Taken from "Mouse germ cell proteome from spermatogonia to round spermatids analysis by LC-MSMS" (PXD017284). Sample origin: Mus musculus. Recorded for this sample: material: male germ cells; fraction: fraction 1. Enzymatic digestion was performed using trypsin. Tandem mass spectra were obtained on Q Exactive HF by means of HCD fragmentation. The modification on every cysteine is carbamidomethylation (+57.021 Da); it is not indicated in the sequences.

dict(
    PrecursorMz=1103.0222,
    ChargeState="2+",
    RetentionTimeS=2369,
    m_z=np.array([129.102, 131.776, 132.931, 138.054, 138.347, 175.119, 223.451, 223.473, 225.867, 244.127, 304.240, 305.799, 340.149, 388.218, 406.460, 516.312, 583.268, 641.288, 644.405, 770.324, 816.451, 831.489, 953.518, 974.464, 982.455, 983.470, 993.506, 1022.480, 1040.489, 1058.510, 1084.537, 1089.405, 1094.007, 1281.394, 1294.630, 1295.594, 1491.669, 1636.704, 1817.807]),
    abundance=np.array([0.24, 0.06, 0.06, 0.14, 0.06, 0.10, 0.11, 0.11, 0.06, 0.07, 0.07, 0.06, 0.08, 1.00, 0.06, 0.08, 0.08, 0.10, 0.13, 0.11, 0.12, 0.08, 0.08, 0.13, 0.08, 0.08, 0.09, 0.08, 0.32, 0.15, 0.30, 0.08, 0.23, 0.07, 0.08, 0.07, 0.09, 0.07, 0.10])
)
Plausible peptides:
#1 ELDKDLDEYMHGDKKPGSK 90%
Molecular formula: C94H149N25O34S | Calculated monoisotopic mass: 2204.0419 Da | Precursor mass error: -5.5 ppm | Explained intensity: 52% | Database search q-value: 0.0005 | From protein: Phosphorylated adapter RNA export protein (Phax, Q9JJT9) | Position in protein: 161-179 | Organism: Mus musculus | Observed mass: 2204.030 Da
Interpreted peaks:
388.218  y4
1084.537  y10
129.102  y1-H2O
1094.007  prec-H2O 2+
644.405  y6
816.451  y8
1817.807  b15
1491.669  y13
516.312  y5
583.268  b5-H2O
340.149  b3-H2O
953.518  y9
244.127  int. DK